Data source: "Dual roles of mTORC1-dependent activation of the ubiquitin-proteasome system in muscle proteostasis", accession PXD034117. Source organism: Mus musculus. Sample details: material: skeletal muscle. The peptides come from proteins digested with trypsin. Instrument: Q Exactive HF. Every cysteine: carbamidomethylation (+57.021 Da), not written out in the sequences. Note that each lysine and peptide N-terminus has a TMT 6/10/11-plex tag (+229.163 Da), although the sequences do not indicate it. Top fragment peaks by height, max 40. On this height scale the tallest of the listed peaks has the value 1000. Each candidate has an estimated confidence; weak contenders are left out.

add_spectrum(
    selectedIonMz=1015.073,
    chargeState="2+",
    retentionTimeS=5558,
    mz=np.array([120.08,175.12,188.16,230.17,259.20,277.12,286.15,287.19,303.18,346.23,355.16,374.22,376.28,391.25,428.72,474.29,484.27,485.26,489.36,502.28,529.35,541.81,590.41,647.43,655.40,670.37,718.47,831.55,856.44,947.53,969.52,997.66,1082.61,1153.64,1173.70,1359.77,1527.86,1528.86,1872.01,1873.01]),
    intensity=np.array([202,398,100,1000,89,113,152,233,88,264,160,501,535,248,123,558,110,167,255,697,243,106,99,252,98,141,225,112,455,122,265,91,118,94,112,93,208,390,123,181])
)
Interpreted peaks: Imm-F (120.08), y1 (175.12), intact tag (230.17), a1 (259.20), internal FE (277.12), y2-NH3 (286.15), b1 (287.19), y2 (303.18), a2 (346.23), internal PAGE (355.16), b2 (374.22), a3 (474.29), b3-H2O (484.27), b3 (502.28), y4 (529.35), b5 (670.37), b7 (856.44), y8 (947.53), b8 (969.52), b9 (1082.61), b10 (1153.64), y10 (1173.70), y12 (1359.77), y14 (1527.86)
Candidate peptides:
- GSQPAGELLAAFELIQR 0.99
Chemical formula: C88[13C]4H150N23[15N]O27; Theoretical neutral mass: 2028.1207 Da; Explained intensity: 67%; Protein: Dysferlin (Dysf, Q9ESD7); Protein positions: 1273-1289; Taxon: Mus musculus; Neutral mass: 2028.131 Da; Stretches of unproven order: P4-A5, G6-E7, A11-E13